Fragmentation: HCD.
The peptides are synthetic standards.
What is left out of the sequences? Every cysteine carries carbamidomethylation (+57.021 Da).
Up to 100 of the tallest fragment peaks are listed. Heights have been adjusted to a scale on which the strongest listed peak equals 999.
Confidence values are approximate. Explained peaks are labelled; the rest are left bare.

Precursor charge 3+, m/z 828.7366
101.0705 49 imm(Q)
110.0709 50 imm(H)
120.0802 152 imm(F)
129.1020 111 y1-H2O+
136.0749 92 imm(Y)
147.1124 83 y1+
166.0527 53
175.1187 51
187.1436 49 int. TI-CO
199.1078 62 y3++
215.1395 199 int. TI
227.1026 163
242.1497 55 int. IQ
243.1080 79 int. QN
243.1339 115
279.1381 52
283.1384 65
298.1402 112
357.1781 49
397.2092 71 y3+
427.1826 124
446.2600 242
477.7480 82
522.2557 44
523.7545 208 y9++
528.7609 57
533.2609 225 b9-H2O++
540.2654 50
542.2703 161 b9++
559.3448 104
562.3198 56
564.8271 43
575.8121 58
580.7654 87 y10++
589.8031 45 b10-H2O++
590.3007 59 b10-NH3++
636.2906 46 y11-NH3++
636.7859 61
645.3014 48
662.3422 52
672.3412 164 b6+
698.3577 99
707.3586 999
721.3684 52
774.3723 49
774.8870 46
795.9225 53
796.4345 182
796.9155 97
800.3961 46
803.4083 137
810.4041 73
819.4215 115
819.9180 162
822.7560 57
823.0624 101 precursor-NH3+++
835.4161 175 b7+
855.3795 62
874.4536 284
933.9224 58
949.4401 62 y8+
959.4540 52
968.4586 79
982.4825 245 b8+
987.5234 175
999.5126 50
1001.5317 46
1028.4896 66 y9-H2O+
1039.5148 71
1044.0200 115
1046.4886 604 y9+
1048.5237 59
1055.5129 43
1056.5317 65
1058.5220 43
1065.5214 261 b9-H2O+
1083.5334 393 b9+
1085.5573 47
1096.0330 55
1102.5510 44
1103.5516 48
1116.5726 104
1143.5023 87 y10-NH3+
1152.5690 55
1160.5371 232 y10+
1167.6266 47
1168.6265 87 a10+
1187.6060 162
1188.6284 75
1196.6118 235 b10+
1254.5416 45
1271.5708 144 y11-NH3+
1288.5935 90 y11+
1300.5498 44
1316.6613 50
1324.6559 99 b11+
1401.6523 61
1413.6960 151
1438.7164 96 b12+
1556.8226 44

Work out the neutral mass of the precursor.
By the relation M = (m/z − 1.00728) × 3, M is 2483.188 Da.

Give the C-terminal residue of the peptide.
K = lysine.

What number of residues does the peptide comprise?
Residues: 21.

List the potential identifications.
MGRIVDYFTIQNPSNVDHYSK (very strong)

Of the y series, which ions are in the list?
y1, y3, y8, y9, y10 and y11.

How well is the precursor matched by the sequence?
Compared with the calculated m/z (828.7374), the error amounts to -1.0 ppm.

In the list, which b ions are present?
b6, b7, b8, b9, b10, b11 and b12.

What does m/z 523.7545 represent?
Peak at m/z 523.7545, assigned y9++: the last 9 residues (PSNVDHYSK), charge 2+.